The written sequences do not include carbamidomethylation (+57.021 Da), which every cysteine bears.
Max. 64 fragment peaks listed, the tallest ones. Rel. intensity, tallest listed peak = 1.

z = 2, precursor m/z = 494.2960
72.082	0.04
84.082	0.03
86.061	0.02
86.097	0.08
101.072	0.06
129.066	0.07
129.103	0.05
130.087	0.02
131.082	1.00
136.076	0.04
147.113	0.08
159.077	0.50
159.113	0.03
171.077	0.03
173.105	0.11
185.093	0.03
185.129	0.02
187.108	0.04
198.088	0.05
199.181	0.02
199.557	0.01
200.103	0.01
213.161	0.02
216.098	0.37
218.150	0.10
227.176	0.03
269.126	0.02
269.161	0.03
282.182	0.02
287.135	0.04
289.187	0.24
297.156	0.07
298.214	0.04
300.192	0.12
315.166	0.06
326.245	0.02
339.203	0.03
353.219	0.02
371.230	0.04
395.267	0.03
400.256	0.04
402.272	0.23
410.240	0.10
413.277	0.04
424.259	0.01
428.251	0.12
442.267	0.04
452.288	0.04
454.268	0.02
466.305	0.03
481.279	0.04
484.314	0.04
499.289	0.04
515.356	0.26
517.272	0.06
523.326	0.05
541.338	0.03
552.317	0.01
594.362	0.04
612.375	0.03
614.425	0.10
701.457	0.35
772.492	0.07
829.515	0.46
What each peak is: 131.082: a2 | 159.077: b2 | 829.515: y9 | 216.098: b3 | 701.457: y7 | 515.356: y5 | 289.187: y3 | 402.272: y4 | 300.192: internal SVL | 614.425: y6 | 218.150: y2 | 86.097: imm L/I | 147.113: y1 | 772.492: y8 | 129.066: internal AG | 101.072: internal AG-28 | 315.166: internal GASV | 129.103: y1-18 | 198.088: b3-18 | 287.135: b4 | 187.108: internal SV | 371.230: internal ASVL | 72.082: imm V | 413.277: internal SVLI | 298.214: internal LIA | 442.267: y10-17^2 | 84.082: imm K-17 | 159.113: internal SV-28 | 227.176: internal LI | 130.087: y1-17 | 269.126: b4-18 | 199.181: internal LI-28 | 282.182: internal SVL-18 | 213.161: internal VL | 185.129: internal IA | 326.245: internal VLI | 200.103: internal AGA
Plausible peptides: {"SAGASVLIAAK": "high, 99%"}
Share of listed intensity explained: 81% | Cleavages seen: 9 of 10 | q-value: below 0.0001

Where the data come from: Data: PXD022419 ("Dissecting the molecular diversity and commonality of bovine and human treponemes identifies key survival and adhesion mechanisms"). Sample details: organism: Treponema phagedenis; material: cell pellet. Proteins were subjected to digestion with trypsin. The peptides were measured on Q Exactive.